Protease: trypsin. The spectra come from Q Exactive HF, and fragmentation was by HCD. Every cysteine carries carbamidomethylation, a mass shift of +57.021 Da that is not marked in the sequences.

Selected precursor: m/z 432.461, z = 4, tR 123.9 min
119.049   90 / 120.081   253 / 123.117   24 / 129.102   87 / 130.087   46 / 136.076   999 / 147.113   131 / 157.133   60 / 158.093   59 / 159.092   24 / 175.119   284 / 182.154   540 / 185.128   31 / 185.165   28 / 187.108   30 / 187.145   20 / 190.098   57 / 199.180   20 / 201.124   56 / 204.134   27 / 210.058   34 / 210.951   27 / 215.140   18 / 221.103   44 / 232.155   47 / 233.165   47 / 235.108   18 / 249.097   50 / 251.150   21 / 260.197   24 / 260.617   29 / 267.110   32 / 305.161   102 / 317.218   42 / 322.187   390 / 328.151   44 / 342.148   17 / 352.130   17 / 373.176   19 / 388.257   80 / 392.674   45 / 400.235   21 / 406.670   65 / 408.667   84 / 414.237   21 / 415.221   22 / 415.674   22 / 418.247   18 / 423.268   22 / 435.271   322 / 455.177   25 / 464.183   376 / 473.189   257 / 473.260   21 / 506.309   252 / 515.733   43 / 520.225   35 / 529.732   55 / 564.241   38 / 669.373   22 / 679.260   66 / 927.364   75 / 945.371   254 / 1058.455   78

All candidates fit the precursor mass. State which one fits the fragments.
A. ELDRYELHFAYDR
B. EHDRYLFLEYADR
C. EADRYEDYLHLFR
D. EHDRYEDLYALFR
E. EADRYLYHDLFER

The answer is D. b and y ions that find a matching peak: 1 for A, 2 for B, 3 for C, 11 for D and 1 for E.

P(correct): 99%
Fragment annotation: 136.076 [immonium Y]; 322.187 [y(2)]; 464.183 [b(7)-H2O^2+]; 435.271 [y(3)]; 175.119 [y(1)]; 473.189 [b(7)^2+]; 945.371 [b(7)]; 120.081 [immonium F]; 506.309 [y(4)]; 305.161 [y(2)-NH3]; 1058.455 [b(8)]; 927.364 [b(7)-H2O]; 406.670 [b(6)-H2O^2+]; 157.133 [int. AL-CO]; 158.093 [y(1)-NH3]; 529.732 [b(8)^2+]; 249.097 [b(2)-H2O]; 564.241 [int. DRYE]; 520.225 [b(4)-H2O]; 267.110 [b(2)]; 185.128 [int. AL]; 260.617 [b(4)-H2O^2+]; 415.674 [b(6)^2+]; 669.373 [y(5)]; 418.247 [y(3)-NH3]; 235.108 [int. YA]; 342.148 [b(5)-H2O^2+]